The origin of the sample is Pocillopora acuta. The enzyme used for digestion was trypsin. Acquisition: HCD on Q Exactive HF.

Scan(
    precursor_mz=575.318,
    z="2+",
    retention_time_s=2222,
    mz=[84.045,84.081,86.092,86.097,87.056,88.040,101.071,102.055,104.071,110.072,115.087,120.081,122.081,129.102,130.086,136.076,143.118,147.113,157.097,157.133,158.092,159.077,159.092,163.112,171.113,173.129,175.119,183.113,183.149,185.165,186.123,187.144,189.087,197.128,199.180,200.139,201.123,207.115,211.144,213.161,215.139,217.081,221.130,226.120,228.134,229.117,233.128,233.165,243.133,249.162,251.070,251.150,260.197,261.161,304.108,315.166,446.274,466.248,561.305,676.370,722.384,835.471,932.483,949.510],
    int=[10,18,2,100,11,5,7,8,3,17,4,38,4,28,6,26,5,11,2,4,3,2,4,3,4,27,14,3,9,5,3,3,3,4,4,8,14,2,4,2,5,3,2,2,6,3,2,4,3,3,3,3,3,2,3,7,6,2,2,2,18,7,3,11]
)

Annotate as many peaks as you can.
y1 +R 175.12; y4 +TGI 446.27; y6 +FE 722.38; y7 +L 835.47; y8 +N 949.51; b2 +SL 201.12; b3 +N 315.17; y1-NH3 158.09; y8-NH3 932.48; b2-H2O 183.11; a2 173.13; internal-GI-CO 143.12; internal-TG 159.08; internal-GI 171.11; internal-LN-CO 200.14; internal-LN 228.13; internal-LF-CO 233.17; internal-LF 261.16; imm E-H2O 84.05; imm L/I 86.10; imm N 87.06; imm E 102.06; imm F 120.08

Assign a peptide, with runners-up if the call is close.
SLNLFETGIR
Match probability: 99%

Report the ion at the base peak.
The peak at m/z 86.097 is the ion imm L/I, which here means the immonium ion of leucine or isoleucine.

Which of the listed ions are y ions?
y1, y4, y6, y7 and y8.

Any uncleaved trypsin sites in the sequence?
No site was missed.

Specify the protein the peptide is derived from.
Vitellogenin (pdam_00002332, A0A3M6TFF8, Pocillopora damicornis), residues 572 to 581; the same sequence is also encoded elsewhere (other genes: 1).